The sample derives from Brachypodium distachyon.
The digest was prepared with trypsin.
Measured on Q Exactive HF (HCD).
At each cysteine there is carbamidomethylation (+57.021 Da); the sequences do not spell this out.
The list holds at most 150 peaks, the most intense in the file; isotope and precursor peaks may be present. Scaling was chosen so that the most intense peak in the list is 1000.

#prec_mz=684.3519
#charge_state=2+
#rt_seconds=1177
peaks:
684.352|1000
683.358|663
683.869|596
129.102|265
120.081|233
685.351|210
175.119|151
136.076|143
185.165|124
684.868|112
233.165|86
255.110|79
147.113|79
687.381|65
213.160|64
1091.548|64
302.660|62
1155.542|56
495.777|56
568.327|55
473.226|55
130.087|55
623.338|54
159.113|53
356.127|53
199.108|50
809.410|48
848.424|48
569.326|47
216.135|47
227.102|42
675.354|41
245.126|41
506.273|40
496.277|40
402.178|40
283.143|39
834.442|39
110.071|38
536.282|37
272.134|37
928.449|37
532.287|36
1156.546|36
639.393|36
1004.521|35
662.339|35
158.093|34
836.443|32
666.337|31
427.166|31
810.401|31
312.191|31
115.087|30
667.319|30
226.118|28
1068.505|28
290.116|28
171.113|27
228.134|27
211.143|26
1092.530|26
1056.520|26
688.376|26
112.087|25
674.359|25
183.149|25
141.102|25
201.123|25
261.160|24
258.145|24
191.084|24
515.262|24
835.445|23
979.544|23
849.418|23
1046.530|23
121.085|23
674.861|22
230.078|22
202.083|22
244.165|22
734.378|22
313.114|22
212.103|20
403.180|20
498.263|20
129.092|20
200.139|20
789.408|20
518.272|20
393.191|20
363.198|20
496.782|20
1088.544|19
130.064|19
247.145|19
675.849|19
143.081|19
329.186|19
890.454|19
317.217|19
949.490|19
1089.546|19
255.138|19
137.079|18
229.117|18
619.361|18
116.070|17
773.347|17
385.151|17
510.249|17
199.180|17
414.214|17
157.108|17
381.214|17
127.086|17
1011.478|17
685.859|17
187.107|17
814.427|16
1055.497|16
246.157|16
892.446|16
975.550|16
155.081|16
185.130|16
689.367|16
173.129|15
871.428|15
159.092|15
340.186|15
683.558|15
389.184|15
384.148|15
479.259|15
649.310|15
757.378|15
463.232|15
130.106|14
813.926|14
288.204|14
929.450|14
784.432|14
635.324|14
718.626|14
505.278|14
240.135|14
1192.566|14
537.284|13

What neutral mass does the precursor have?
M = (m/z − 1.00728) × 2 = 1366.689 Da.

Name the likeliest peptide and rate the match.
VLSGYNDIIM(ox)AR
Match confidence: 99%

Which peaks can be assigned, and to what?
175.119 [y1], 246.157 [y2], 393.191 [y3], 506.273 [y4], 619.361 [y5], 734.378 [y6], 848.424 [y7], 1011.478 [y8], 1068.505 [y9], 1155.542 [y10], 213.160 [b2], 157.108 [y1-H2O], 158.093 [y1-NH3], 784.432 [y7-CH4SO], 1091.548 [y10-CH4SO], 185.165 [a2], 675.354 [prec-H2O++], 684.352 [prec++], 112.087 [R-NH3 immonium], 136.076 [Y immonium], 137.079 [Y immonium iso1], 1156.546 [y10 iso1]